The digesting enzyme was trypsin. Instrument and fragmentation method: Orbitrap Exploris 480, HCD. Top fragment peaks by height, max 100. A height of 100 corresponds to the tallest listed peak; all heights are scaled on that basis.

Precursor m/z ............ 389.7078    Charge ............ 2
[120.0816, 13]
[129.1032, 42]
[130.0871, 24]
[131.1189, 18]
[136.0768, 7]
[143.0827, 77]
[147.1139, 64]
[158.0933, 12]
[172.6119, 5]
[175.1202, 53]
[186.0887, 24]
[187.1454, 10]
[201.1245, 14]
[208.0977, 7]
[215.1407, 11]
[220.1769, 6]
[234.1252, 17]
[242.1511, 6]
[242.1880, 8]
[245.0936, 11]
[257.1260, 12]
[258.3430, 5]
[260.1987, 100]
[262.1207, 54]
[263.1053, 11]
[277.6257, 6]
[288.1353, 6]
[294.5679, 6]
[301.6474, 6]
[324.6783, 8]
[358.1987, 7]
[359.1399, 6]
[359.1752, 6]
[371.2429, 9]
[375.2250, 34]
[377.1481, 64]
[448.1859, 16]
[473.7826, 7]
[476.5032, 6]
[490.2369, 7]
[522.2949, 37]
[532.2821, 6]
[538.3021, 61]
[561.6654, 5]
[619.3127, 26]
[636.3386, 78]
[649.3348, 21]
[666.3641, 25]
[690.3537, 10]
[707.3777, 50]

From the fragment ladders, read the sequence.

With a charge of 2+, the precursor at m/z 389.7078 amounts to 777.401 Da as a neutral molecule.

From a start of water plus a proton (19.018), the y ions read from the C-terminal end:
y1 147.1139: +128.0961 = K
y2 260.1987: +113.0848 = L/I
y3 375.2250: +115.0263 = D
y4 522.2949: +147.0699 = F
y5 636.3386: +114.0437 = N
y6 707.3777: +71.0391 = A
Subtracting the last y ion from MH+: 71.03 = A

Take a proton (1.007) as the start and read the b series from the N-terminus:
b2 143.0827: +142.0754 = tentatively A + A
b3 257.1260: +114.0433 = N

Matched peptide: AANFDIK. Calculated mass: 777.402 Da. Note that the steps do not separate L from I.

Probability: 99%
Marked peaks:
147.1139  y1
260.1987  y2
375.2250  y3
522.2949  y4
636.3386  y5
707.3777  y6
143.0827  b2
257.1260  b3
129.1032  y1-18
130.0871  y1-17
242.1880  y2-18
358.1987  y3-17
619.3127  y5-17
690.3537  y6-17
158.0933  AN-28 internal
186.0887  AN internal
234.1252  NF-28 internal
262.1207  NF internal
263.1053  FD internal
377.1481  NFD internal
448.1859  ANFD internal
120.0816  imm(F)